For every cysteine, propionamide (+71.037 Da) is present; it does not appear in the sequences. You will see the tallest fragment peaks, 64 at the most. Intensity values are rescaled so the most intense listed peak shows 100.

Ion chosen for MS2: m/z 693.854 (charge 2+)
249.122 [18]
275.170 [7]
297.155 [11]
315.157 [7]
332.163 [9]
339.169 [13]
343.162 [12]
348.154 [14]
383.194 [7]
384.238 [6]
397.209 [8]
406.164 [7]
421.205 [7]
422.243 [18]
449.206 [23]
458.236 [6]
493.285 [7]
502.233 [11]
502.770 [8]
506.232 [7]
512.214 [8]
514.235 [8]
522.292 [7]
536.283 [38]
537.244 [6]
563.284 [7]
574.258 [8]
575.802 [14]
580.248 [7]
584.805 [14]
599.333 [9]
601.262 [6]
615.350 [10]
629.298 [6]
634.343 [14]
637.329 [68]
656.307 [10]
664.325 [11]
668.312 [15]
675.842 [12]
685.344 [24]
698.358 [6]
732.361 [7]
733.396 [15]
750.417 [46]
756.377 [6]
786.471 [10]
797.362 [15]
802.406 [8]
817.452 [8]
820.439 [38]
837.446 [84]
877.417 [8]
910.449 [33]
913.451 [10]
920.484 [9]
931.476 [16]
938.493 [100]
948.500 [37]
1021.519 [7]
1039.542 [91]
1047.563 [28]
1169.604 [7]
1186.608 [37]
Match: AEFTTSLTNFQK
Estimated probability: 99%
Calculated monoisotopic mass: 1385.6827 Da | Intensity explained: 55% | Cleavages seen: 9 of 11 | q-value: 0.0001 | Neutral mass: 1385.693 Da | Termini: one end was not made by the enzyme | Order not fixed by the main ion series: A1-E2, Q11-K12
Peak assignments: 249.122 (internal-FT), 275.170 (y2), 348.154 (b3), 421.205 (a4), 422.243 (y3), 449.206 (b4), 536.283 (y4), 584.805 (y10-H2O^2), 637.329 (y5), 685.344 (prec-NH3^2), 732.361 (b7-H2O), 733.396 (y6-NH3), 750.417 (y6), 837.446 (y7), 920.484 (y8-H2O), 938.493 (y8), 1021.519 (y9-H2O), 1039.542 (y9), 1186.608 (y10)

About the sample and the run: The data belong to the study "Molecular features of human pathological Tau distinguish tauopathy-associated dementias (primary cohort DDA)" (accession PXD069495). Sample from Homo sapiens. The enzyme used for digestion was trypsin. MS used: timsTOF Pro.